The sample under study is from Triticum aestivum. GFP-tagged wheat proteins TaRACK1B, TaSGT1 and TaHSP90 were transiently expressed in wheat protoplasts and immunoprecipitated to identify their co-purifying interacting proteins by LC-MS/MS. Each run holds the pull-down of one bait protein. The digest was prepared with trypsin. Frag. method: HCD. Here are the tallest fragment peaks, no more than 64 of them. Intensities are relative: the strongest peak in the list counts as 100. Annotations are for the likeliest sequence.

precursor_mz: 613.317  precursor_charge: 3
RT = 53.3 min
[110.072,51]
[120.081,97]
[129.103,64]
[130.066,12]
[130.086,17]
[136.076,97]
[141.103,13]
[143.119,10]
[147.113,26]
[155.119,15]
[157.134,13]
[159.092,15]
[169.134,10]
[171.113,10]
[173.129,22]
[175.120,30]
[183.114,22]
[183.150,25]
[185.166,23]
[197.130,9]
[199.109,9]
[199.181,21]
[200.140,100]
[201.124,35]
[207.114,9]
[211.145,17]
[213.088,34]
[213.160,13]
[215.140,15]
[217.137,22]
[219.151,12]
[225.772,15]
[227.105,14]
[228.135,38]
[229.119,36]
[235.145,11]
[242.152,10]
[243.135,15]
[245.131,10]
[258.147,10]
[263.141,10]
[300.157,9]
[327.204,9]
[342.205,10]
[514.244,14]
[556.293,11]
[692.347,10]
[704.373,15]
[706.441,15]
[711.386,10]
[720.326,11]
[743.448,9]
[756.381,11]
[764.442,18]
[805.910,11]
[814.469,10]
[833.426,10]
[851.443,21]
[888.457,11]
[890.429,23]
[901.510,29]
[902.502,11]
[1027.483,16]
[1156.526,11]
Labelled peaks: 147.11 = y1 +K | 720.33 = y6 | 890.43 = y8 +GL | 1027.48 = y9 +H | 514.24 = y9(2+) | 1156.53 = y10 +E | 756.38 = y13(2+) +EII | 805.91 = y14(2+) +V | 228.14 = b2 +NL | 327.20 = b3 +V | 129.10 = y1-H2O | 130.09 = y1-NH3 | 258.15 = y2-NH3 | 200.14 = a2 | 342.21 = LVE internal | 110.07 = Imm-H
Matches:
1. NLVEIIEHGLSDENQK, high, 90%
PTMs: none; Molecular formula: C78H128N22O29; Monoisotopic mass: 1836.9218 Da; Bond coverage: 7 of 15; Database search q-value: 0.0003